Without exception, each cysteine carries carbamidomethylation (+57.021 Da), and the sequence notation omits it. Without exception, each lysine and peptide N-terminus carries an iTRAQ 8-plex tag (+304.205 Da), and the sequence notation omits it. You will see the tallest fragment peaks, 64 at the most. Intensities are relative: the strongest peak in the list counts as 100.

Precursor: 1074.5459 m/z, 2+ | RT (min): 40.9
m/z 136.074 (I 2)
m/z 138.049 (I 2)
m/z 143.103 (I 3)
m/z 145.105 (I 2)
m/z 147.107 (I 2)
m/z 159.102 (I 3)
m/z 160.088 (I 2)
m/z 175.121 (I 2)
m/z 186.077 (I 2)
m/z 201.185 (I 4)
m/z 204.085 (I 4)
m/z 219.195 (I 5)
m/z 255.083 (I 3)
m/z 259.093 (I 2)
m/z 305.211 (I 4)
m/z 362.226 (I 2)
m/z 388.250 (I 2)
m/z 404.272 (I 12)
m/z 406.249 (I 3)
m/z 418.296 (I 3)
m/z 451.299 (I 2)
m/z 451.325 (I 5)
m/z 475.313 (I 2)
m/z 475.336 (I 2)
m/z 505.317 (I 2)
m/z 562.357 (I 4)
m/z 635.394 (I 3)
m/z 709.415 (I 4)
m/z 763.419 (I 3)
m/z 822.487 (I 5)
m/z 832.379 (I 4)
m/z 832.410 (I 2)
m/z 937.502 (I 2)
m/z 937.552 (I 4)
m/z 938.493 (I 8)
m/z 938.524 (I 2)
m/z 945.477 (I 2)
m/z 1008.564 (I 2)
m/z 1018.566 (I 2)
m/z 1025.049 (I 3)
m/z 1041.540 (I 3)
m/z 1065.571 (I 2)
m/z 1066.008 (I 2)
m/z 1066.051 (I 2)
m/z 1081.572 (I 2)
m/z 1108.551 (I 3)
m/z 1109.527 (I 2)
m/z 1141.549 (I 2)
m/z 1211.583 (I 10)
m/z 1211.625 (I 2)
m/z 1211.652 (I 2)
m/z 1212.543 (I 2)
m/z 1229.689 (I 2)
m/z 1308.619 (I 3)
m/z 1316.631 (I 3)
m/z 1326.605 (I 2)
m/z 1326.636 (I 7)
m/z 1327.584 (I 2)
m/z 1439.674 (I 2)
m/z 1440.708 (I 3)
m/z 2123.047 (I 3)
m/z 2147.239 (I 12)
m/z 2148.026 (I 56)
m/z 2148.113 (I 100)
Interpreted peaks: prec (2148.113); y11 (1211.583); y8 (938.493); b5 (822.487); tag ion (305.211); b4 (709.415); b3 (562.357); y12-H2O (1308.619); y5 (635.394); y1 (175.121); y13 (1439.674); prec-NH3++ (1066.051); y12 (1326.605); b7 (1008.564); b2 (475.313); prec-H2O++ (1065.571)
ID: VASFIN(deam)ASDSSEIVFTR
Assignment confidence: strong, 90%
Calculated monoisotopic mass: 2147.1053 Da; Precursor mass error: -13.1 ppm; Backbone bonds with an ion: 9 of 16; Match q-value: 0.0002; Order not fixed by the main ion series: V1-A2, S8-D9, S10-E12, I13-T16

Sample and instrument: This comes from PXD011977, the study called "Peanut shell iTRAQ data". Origin (species): Arachis hypogaea. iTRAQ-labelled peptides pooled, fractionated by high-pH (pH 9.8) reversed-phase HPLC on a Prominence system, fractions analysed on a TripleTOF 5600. Sample details: run type: fraction series; material: shell; extract: high-pH reversed-phase peptide fraction; itraq channels: mixed treatment conditions. The protein sample was treated with trypsin for digestion. Instrument = TripleTOF 5600.